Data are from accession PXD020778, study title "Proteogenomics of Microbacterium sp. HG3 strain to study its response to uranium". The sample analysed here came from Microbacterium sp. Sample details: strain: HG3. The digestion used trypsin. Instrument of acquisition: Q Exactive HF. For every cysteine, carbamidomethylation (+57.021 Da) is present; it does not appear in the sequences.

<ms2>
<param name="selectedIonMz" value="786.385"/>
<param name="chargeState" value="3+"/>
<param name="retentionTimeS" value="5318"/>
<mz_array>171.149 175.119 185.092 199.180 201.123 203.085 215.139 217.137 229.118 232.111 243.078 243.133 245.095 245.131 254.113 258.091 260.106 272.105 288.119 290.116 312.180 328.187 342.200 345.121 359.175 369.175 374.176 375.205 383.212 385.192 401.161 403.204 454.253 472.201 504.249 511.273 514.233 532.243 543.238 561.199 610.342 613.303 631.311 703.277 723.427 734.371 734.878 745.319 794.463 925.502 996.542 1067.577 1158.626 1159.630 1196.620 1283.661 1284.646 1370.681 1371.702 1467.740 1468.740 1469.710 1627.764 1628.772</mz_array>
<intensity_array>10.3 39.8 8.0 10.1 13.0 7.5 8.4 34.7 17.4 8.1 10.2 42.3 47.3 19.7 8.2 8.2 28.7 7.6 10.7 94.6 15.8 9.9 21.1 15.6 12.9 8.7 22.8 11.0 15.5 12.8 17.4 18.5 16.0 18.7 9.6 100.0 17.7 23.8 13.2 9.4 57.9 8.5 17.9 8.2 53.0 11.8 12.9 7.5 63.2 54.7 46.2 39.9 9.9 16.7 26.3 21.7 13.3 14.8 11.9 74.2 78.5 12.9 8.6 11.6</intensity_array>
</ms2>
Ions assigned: 175.119 y1+; 185.092 internal-PS; 201.123 internal-EV-CO; 203.085 internal-AM; 215.139 internal-LE-CO; 217.137 internal-ML-CO; 229.118 internal-EV; 232.111 internal-VC-CO; 243.133 internal-LE; 245.131 internal-ML; 258.091 internal-CP; 260.106 internal-VC; 272.105 b3-H2O+; 288.119 internal-SEA; 290.116 b3+; 312.180 y2+; 328.187 internal-EVV; 342.200 internal-LEV; 345.121 internal-CPS; 359.175 internal-VVC; 374.176 internal-MLE; 375.205 a4+; 383.212 y3+; 385.192 b4-H2O+; 403.204 b4+; 454.253 y4+; 472.201 internal-PSSEA; 504.249 a5+; 511.273 y5+; 514.233 b5-H2O+; 532.243 b5+; 543.238 internal-PSSEAA; 610.342 y6+; 613.303 b6-H2O+; 631.311 b6+; 723.427 y7+; 734.371 y15++; 734.878 y15++ isotope; 794.463 y8+; 925.502 y9+; 996.542 y10+; 1067.577 y11+; 1196.620 y12+; 1283.661 y13+; 1370.681 y14+; 1467.740 y15+; 1468.740 y15+ isotope; 1627.764 y16+; 1628.772 y16+ isotope
Peptide: SAMLEVVCPSSEAAMALVGAAHR
Reliability: 99%
Monoisotopic mass: 2356.1338 Da | Backbone bonds with an ion: 20 of 22 | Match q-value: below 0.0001 | Protein match: Probable cell division protein WhiA (whiA, A0AAJ5VDP6) | Residues: 146-168 | Observed mass: 2356.133 Da | Residues whose order the peaks leave open: S1-M3